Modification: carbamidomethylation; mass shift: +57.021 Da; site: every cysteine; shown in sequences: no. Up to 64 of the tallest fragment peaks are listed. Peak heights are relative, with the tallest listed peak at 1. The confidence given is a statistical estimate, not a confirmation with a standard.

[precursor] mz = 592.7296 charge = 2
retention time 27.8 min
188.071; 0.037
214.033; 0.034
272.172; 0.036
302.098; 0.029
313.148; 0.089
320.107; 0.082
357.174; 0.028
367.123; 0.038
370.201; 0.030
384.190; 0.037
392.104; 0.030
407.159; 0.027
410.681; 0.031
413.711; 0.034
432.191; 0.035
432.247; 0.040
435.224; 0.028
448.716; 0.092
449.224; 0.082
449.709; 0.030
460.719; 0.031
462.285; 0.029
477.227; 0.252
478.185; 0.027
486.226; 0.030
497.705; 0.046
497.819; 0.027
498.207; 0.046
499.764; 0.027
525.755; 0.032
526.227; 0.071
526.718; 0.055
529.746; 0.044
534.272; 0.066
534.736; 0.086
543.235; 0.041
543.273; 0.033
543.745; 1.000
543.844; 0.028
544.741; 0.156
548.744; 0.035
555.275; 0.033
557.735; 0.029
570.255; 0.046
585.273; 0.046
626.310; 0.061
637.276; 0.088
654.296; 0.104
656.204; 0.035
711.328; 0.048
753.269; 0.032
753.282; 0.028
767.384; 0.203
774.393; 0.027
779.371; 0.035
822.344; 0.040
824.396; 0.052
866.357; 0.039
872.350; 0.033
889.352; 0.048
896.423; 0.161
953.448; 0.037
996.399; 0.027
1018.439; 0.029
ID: S[+79.9663]KDHFGLEGD (0.99)
PTMs: phosphorylation on S1 | Formula: C47H70N13O21P | Share of listed intensity explained: 54% | Cleavages seen: 4 of 9 | From protein: Talin-1 (TLN1, Q9Y490) | Specificity: one end was not made by the enzyme
Labelled peaks: y3-H2O = 302.10 | b3-H3PO4 = 313.15 | y3 = 320.11 | b7-H3PO4 2+ = 384.19 | b8-H3PO4 2+ = 448.72 | b9-H3PO4 2+ = 477.23 | b8 2+ = 497.71 | b8 2+ 13C = 498.21 | parent-H3PO4 2+ = 543.75 | y6 = 637.28 | b6-H3PO4 = 654.30 | b7-H3PO4 = 767.38 | y8 = 889.35 | b8-H3PO4 = 896.42 | b9-H3PO4 = 953.45

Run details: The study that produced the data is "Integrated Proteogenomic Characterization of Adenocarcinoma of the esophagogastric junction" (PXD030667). Taxonomy: Homo sapiens. The proteins were cleaved with trypsin. Data acquired on autoflex.